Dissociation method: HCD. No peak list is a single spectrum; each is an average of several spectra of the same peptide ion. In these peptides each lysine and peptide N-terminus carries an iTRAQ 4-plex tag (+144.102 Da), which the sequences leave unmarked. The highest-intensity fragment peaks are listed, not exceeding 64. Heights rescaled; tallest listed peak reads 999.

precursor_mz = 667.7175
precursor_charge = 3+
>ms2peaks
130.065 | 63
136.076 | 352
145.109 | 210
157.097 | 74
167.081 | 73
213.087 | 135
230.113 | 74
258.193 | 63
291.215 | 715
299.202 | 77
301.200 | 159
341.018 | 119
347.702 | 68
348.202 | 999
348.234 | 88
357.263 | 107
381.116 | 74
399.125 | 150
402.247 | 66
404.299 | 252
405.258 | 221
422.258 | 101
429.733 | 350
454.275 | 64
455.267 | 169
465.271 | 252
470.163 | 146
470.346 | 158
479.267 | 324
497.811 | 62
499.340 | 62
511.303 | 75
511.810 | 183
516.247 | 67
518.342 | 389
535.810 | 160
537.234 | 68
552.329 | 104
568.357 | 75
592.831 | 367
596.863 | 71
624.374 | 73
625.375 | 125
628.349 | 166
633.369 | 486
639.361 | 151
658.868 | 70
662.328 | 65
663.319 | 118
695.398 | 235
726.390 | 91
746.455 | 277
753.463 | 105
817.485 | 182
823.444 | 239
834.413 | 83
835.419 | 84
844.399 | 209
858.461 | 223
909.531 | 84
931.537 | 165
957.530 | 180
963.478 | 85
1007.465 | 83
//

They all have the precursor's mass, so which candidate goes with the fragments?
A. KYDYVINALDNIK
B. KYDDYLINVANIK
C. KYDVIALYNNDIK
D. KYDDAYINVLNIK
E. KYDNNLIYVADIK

Choose A, KYDYVINALDNIK. Counting the matched b and y ions gives 16 for A, 5 for B, 6 for C, 5 for D and 5 for E.

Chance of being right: 99%
Annotation: 348.202: b3++, 291.215: y1, 633.369: y4, 518.342: y3, 592.831: b7++, 136.076: immonium Y, 429.733: b4++, 479.267: b5++, 746.455: y5, 404.299: y2, 695.398: b3, 858.461: b4, 145.109: whole tag, 817.485: y6, 957.530: b5, 628.349: b8++, 931.537: y7, 535.810: b6++